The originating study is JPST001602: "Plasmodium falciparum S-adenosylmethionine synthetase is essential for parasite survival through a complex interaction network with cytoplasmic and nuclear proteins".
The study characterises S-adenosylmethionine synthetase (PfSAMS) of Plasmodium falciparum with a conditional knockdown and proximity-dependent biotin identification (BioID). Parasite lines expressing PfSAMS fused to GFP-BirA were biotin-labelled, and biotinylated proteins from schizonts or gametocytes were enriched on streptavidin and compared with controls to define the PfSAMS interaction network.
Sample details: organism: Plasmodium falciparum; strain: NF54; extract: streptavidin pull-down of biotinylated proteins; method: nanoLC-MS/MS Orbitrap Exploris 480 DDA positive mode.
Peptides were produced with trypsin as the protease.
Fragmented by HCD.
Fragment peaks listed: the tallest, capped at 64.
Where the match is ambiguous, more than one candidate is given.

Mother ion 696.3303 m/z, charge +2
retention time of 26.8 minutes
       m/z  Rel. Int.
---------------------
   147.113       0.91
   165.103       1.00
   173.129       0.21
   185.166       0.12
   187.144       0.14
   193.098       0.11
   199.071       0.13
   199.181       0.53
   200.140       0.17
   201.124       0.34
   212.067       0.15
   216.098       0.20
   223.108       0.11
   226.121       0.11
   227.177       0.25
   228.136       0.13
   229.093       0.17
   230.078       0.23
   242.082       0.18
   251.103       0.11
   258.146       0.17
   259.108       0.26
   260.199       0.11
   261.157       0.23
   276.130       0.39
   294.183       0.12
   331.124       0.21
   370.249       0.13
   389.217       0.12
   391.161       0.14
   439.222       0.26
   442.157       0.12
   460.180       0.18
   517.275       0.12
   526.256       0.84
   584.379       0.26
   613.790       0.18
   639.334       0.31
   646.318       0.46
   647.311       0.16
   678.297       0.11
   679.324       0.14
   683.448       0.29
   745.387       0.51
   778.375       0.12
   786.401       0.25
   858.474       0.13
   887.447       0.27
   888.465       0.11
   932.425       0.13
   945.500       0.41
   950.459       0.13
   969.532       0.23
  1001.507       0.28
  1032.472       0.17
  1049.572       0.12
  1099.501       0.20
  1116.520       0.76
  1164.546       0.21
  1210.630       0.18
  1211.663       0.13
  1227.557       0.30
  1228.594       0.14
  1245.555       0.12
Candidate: FQDNTFISYEK, 0.99
Modified residues: none; Formula: C64H90N14O21; Share of listed intensity explained: 38%; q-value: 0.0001
Marked peaks: 147.113 (y1), 258.146 (y2-H2O), 259.108 (b2-NH3), 276.130 (b2), 331.124 (int(DNT)), 391.161 (b3), 439.222 (y3), 526.256 (y4), 613.790 (y10-H2O 2+), 639.334 (y5), 786.401 (y6), 887.447 (y7), 1001.507 (y8), 1099.501 (y9-NH3), 1116.520 (b9), 1227.557 (y10-NH3), 1245.555 (b10)